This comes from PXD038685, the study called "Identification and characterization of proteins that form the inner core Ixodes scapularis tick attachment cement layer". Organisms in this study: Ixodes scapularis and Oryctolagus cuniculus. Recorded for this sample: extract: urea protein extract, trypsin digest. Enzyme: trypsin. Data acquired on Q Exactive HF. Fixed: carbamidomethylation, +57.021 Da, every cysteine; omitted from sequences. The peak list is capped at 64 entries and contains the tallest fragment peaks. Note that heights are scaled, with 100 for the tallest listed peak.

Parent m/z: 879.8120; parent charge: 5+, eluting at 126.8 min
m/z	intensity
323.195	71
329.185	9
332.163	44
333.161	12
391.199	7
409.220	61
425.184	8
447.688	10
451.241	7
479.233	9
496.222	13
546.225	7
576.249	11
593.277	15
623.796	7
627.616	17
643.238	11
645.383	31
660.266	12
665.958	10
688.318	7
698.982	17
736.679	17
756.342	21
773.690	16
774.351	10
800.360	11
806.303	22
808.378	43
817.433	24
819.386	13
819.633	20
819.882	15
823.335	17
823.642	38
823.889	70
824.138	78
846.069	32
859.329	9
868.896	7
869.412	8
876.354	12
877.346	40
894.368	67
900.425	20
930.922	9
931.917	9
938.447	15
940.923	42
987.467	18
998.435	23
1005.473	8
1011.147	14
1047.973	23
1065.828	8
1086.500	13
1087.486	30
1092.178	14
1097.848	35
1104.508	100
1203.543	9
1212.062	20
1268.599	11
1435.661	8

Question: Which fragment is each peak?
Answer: 645.383 is y6, 323.195 is y6++, 817.433 is y8, 409.220 is y8++, 623.796 is y12++, 688.318 is y13++, 800.360 is y15++, 868.896 is y16++, 940.923 is y18++, 627.616 is y18+++, 998.435 is y19++, 665.958 is y19+++, 1047.973 is y20++, 698.982 is y20+++, 736.679 is y21+++, 1212.062 is y23++, 808.378 is y23+++, 1268.599 is y24++, 846.069 is y24+++, 900.425 is y25+++, 938.447 is y26+++, 987.467 is y27+++, 1011.147 is y28+++, 1097.848 is y30+++, 546.225 is b5, 660.266 is b6, 823.335 is b7, 894.368 is b8, 1104.508 is b10, 1435.661 is b13, 931.917 is y18-H2O++, 1203.543 is y23-NH3++, 643.238 is b6-NH3, 806.303 is b7-NH3, 876.354 is b8-H2O, 877.346 is b8-NH3, 1086.500 is b10-H2O, 1087.486 is b10-NH3, 329.185 is int(LSQ), 332.163 is int(YAP), 333.161 is int(AFN), 391.199 is int(NYL), 425.184 is int(FNY), 479.233 is int(PYAF), 496.222 is int(YAFN), 593.277 is int(PYAFN), 756.342 is int(PYAFNY)

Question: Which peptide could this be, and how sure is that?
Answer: FGPDENYAPIPYAFNYLSQLVDGSHSHEEQGDGN[+0.9840]GRVTGR, probability 98%